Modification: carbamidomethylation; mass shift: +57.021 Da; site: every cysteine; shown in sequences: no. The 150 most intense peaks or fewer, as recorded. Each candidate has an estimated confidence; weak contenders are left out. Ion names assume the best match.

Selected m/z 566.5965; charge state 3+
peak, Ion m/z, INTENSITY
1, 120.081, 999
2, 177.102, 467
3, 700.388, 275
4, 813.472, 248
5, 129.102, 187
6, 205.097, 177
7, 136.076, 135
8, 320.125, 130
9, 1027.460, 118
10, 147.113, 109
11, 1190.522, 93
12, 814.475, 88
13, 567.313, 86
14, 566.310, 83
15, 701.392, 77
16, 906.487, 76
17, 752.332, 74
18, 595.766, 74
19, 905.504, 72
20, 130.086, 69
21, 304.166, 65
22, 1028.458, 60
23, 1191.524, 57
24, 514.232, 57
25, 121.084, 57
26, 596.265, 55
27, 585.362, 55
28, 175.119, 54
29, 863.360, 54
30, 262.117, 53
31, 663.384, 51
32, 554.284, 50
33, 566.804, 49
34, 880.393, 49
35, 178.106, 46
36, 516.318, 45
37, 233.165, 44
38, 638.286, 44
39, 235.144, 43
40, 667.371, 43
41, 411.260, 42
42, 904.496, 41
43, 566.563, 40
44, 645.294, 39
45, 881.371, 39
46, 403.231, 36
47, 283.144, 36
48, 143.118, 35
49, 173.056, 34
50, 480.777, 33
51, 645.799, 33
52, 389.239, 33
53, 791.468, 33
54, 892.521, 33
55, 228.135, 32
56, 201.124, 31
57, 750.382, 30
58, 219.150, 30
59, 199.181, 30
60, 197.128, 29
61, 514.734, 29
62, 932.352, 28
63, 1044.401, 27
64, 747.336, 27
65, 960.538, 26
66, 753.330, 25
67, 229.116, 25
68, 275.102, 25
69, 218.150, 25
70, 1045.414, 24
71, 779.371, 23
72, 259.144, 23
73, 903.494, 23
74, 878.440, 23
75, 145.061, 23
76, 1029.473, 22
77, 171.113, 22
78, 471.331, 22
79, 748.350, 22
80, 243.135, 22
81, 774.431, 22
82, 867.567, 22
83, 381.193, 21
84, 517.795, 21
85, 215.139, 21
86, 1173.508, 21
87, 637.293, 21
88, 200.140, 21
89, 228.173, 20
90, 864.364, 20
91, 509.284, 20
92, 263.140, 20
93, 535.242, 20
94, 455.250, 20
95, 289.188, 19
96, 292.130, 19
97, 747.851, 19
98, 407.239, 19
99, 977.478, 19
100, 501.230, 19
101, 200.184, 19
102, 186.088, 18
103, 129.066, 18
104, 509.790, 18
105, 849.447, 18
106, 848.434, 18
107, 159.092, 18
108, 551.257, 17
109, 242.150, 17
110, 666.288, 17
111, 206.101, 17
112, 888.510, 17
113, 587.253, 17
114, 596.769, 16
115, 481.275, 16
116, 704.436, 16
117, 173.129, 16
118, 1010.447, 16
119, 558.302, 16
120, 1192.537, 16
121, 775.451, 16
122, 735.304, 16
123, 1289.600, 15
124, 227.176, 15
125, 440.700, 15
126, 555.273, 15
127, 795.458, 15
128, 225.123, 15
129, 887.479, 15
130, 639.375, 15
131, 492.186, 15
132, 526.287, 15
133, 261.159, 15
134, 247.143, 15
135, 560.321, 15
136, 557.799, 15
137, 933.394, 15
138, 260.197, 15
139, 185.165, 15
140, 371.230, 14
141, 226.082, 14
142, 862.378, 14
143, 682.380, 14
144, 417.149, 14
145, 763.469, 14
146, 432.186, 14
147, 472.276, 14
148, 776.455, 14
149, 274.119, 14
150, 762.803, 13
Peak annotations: imm F 120.081 | imm F 13C 121.084 | y1-H2O 129.102 | y1-NH3 130.086 | imm Y 136.076 | y1 147.113 | a2 177.102 | a2 13C 178.106 | b2 205.097 | b2 13C 206.101 | internal-FV-CO 219.150 | internal-VY-CO 235.144 | internal-FV 247.143 | b3 262.117 | internal-VY 263.140 | internal-GFV 304.166 | y8-NH3++ 432.186 | y8++ 440.700 | y5 501.230 | y9++ 514.232 | y9++ 13C 514.734 | y10-NH3++ 587.253 | y10++ 595.766 | y10++ 13C 596.265 | y10++ 13C2 596.769 | y6 638.286 | y11++ 645.294 | y11++ 13C 645.799 | y7-NH3 735.304 | y13++ 747.336 | y7 752.332 | y7 13C 753.330 | y8-H2O 862.378 | y8-NH3 863.360 | y8-NH3 13C 864.364 | y8 880.393 | y9 1027.460 | y9 13C 1028.458 | y10-NH3 1173.508 | y10 1190.522 | y10 13C 1191.524 | y10 13C2 1192.537 | y11 1289.600
Best match: GFGFVYFQNHD(-h2o)AADK (prob. 0.45); GFGFVYFQNHDAAD(-h2o)K (prob. 0.40)
The fragments leave the site open.
Protein: Heterogeneous nuclear ribonucleoprotein A0 (HNRNPA0, Q13151)
Organism: Homo sapiens
Precursor neutral mass: 1696.768 Da

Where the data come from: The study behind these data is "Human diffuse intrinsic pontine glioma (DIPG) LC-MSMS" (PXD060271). Species sampled: Homo sapiens. Recorded for this sample: material: cells; extract: anti-Flag immunoprecipitation. The proteins underwent trypsin digestion. Spectra were recorded on Q Exactive HF using HCD fragmentation.